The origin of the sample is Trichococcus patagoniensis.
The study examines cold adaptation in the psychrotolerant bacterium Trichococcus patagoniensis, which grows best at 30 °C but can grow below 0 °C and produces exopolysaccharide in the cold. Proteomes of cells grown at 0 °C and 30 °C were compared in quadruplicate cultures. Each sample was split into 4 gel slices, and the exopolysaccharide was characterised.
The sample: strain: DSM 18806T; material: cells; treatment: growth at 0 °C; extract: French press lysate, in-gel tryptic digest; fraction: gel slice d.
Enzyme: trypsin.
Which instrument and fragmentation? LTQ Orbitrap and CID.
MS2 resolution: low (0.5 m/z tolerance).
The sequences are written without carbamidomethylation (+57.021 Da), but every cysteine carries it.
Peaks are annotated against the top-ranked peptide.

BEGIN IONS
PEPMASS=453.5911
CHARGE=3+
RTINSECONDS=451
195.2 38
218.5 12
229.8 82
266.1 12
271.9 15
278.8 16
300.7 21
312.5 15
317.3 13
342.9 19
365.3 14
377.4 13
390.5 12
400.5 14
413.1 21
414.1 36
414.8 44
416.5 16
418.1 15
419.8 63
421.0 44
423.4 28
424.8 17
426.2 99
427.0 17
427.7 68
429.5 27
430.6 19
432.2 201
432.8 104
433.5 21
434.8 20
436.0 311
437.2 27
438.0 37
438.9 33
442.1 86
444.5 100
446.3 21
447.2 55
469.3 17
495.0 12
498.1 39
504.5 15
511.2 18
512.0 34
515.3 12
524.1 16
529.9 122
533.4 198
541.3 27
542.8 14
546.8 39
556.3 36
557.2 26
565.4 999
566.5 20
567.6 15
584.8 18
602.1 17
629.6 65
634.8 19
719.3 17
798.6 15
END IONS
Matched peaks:
565.4 → y10++
529.9 → y9++
629.6 → y11++
556.3 → y5
Assignment: TQAM[Oxidation]INKGVKPR 0.99
Modifications: oxidation on M4
Molecular formula: C57H103N19O17S
Calculated mass: 1357.7500 Da
Explained intensity: 34%
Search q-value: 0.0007
From protein: Ribosome biogenesis GTPase A (C8U37_10814, A0A2T5IKU9)
Protein positions: 110-121
Precursor neutral mass: 1357.751 Da